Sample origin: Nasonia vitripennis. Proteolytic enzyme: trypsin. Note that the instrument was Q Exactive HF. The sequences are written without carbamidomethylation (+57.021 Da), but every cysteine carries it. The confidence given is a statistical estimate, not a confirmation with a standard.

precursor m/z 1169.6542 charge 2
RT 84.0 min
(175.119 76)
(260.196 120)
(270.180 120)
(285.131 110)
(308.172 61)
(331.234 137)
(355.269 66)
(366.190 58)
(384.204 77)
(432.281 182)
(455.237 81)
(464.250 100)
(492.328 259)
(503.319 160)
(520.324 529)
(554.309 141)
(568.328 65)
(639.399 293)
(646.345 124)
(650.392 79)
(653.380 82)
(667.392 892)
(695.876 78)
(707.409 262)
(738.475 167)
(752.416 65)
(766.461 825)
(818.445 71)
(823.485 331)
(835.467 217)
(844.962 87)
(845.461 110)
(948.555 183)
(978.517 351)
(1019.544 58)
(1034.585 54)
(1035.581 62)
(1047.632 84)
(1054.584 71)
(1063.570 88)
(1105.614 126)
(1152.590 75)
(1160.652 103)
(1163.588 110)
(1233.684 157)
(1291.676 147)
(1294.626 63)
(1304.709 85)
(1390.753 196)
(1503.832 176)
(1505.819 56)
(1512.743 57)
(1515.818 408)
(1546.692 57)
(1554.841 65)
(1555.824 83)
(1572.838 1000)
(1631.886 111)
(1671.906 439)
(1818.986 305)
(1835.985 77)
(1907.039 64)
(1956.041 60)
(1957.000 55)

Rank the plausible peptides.
VLGLHFVGPNAGEVIQGFATAIK (very strong)

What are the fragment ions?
[(1572.838, "y16"), (667.392, "b6"), (766.461, "b7"), (520.324, "b5"), (1671.906, "y17"), (1515.818, "y15"), (978.517, "y19++"), (823.485, "b8"), (1818.986, "y18"), (639.399, "a6"), (707.409, "y7"), (492.328, "a5"), (835.467, "y8"), (1390.753, "b14"), (948.555, "y9"), (432.281, "y4"), (1503.832, "b15"), (503.319, "y5"), (1233.684, "y12"), (1291.676, "b13"), (331.234, "y3"), (1105.614, "b11"), (646.345, "b13++"), (260.196, "y2"), (270.180, "b3"), (1631.886, "b16"), (845.461, "b17++ isotope"), (1160.652, "parent-H2O++"), (1063.570, "y21++"), (844.962, "b17++"), (1304.709, "y13"), (1047.632, "y10"), (1555.824, "y16-NH3"), (455.237, "GLHF internal"), (650.392, "y6"), (695.876, "b14++"), (384.204, "HFV internal"), (1835.985, "b18"), (1054.584, "y21-H2O++"), (818.445, "y8-NH3"), (1554.841, "y16-H2O"), (752.416, "b15++"), (1907.039, "b19"), (1035.581, "b10 isotope"), (308.172, "GLH internal"), (1956.041, "y19"), (1034.585, "b10")]

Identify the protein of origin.
thioredoxin-disulfide reductase (NADPH) (A0A7M7J5Q8), residues 526 to 548 (not unique: other genes encoding it, 9).

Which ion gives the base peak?
That's y16 at m/z 1572.838, in other words the last 16 residues (GPNAGEVIQGFATAIK), charge 1+.

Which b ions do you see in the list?
b3, b5, b6, b7, b8, b10, b11, b13, b14, b15, b16, b17, b18 and b19.

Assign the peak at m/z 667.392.
The signal at m/z 667.392 corresponds to b6, namely the first 6 residues (VLGLHF), charge 1+.